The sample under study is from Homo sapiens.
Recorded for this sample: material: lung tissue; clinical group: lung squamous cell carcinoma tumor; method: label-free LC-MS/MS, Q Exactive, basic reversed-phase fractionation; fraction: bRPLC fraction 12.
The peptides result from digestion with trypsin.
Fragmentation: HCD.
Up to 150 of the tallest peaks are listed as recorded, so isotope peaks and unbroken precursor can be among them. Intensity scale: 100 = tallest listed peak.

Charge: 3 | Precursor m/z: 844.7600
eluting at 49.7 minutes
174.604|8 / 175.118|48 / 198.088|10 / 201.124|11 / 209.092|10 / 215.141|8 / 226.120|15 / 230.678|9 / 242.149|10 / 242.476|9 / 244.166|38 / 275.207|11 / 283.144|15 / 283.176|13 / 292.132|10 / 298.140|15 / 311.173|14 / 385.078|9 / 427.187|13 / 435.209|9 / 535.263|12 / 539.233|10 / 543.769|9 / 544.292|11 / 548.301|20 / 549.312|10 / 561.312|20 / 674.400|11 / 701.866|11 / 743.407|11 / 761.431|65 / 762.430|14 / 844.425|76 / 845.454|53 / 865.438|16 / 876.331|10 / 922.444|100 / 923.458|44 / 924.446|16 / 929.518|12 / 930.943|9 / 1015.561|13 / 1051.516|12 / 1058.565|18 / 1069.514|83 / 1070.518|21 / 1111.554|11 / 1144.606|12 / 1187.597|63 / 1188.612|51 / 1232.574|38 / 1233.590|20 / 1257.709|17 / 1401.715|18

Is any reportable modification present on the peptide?
Yes, it is modified: carbamylation on the N-terminus.

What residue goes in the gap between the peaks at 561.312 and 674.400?
A residue mass of 113.084, that of leucine or isoleucine (L/I), matches the observed gap of 113.088.

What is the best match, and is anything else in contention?
[Carbamyl]-GPLLHISPAEELYFGSTESGEKK [0.99]

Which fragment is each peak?
198.088 b_2; 201.124 internal IS; 275.207 y_2; 283.176 a_3; 292.132 internal FGS; 298.140 internal PAE; 311.173 b_3; 535.263 y_10^2+; 548.301 y_5; 561.312 b_5; 674.400 b_6; 743.407 b_7-18; 761.431 b_7; 762.430 b_7 isotope; 865.438 y_8; 922.444 y_9; 929.518 b_9; 1051.516 y_10-18; 1058.565 b_10; 1069.514 y_10; 1070.518 y_10 isotope; 1111.554 y_20^2+; 1187.597 b_11; 1232.574 y_11

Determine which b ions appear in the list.
b2, b3, b5, b6, b7, b9, b10 and b11.

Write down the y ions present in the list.
y2, y5, y8, y9, y10, y11 and y20.